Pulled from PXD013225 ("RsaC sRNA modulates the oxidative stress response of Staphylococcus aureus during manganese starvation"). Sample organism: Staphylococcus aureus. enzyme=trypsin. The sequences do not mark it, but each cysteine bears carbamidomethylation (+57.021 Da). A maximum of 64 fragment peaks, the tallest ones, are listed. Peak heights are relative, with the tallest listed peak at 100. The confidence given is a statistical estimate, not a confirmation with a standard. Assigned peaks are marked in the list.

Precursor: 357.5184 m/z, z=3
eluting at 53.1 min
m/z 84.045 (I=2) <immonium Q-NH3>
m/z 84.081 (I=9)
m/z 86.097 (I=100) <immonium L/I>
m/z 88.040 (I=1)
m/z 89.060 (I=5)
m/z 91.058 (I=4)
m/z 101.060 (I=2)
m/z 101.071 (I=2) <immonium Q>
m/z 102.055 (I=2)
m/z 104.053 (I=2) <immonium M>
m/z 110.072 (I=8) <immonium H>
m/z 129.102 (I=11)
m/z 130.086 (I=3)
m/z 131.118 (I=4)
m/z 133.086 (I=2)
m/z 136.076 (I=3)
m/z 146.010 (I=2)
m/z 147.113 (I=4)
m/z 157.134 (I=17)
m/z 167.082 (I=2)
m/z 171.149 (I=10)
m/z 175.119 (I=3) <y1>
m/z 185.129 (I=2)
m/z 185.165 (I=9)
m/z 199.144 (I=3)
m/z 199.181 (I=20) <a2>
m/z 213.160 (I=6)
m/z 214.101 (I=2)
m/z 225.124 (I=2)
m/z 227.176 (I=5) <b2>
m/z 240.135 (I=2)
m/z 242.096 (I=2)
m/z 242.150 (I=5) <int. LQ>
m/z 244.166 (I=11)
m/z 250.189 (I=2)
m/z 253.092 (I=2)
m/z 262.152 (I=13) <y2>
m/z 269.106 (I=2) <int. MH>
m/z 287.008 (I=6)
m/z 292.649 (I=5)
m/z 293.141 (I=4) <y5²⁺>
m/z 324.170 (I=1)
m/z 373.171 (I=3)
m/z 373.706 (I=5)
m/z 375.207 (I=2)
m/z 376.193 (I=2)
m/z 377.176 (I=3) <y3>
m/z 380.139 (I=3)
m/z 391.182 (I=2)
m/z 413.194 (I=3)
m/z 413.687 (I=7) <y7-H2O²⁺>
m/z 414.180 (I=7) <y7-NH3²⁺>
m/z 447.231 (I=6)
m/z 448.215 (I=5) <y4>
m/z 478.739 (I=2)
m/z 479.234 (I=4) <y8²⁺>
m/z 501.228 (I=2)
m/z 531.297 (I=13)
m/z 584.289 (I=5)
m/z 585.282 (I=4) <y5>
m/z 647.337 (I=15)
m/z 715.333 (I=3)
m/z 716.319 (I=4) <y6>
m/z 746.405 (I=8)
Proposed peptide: LLQMHAN(deam)SR
Confidence: less likely
Competing matches: LLQ(deam)MHANSR [less likely]
Localization is not certain.
Precursor neutral mass: 1069.533 Da